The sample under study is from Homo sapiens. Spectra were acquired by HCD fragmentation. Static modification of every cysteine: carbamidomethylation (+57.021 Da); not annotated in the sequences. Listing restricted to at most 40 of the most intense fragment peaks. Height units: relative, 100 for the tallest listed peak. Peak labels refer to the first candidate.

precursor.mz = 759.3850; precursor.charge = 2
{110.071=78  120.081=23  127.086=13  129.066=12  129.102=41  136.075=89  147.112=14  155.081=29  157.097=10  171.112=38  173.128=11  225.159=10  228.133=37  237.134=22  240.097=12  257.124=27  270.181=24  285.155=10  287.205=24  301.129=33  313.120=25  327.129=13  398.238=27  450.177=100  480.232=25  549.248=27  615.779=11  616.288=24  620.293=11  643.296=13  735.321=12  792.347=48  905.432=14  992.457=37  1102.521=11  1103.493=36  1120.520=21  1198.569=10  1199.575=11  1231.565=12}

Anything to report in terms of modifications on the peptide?
Negative.

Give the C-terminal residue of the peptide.
M, methionine.

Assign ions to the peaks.
110.071 (immonium H), 129.102 (int. GV-CO), 136.075 (immonium Y), 157.097 (int. GV), 171.112 (b2), 228.133 (int. VQ), 237.134 (int. VH), 257.124 (int. QQ), 270.181 (b3), 285.155 (int. GVQ), 301.129 (int. HY), 313.120 (y2), 398.238 (b4), 450.177 (y3), 480.232 (int. GWVH), 549.248 (y4), 735.321 (y5), 792.347 (y6), 905.432 (y7), 992.457 (y8), 1102.521 (y9-H2O), 1103.493 (y9-NH3), 1120.520 (y9)

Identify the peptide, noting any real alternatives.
{"LGVQQSLGWVHYM": "99%"}

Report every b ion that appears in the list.
b2, b3 and b4.

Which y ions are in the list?
y2, y3, y4, y5, y6, y7, y8 and y9.